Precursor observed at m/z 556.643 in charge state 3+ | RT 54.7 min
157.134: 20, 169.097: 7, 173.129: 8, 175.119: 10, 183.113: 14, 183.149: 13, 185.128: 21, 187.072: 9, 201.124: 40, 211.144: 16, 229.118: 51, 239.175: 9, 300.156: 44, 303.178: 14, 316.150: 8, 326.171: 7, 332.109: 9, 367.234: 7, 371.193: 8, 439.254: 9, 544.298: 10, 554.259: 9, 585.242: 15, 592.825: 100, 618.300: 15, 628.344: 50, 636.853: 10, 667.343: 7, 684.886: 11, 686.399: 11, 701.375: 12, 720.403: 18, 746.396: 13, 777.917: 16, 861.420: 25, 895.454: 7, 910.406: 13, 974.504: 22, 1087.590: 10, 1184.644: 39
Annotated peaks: 157.134 -> internal AL-CO, 169.097 -> internal AP, 175.119 -> y1, 183.149 -> internal PL-CO, 185.128 -> internal AL, 187.072 -> internal DA, 201.124 -> a2, 211.144 -> internal PL, 229.118 -> b2, 300.156 -> b3, 303.178 -> y2, 371.193 -> internal DALA, 439.254 -> internal PLLD, 544.298 -> y8^2+, 592.825 -> y9^2+, 618.300 -> y4, 628.344 -> y10^2+, 684.886 -> y11^2+, 720.403 -> y12^2+, 746.396 -> y5, 777.917 -> y13^2+, 861.420 -> y6, 974.504 -> y7, 1087.590 -> y8, 1184.644 -> y9
Sequences that fit:
#1 LDALAPLLDKWEQR (99%)
Chemical formula: C76H122N20O22
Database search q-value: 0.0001
From protein: N5-carboxyaminoimidazole ribonucleotide synthase (purK, P74724)
Species: Synechocystis sp.
Observed mass: 1666.907 Da
Order not shown by the fragments: W11-E12

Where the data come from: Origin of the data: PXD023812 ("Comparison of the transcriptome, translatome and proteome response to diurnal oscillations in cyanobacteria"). This one is from Synechocystis sp. PCC 6803 substr. GT-I. Sample conditions: strain: PCC 6803 substrain GT-I; material: cells; medium: BG-11; setting: turbidostat photobioreactor, artificial day-night light regime, 7% CO2. The enzyme used for digestion was trypsin. For these measurements the instrument was Q Exactive HF and fragmentation was done by HCD.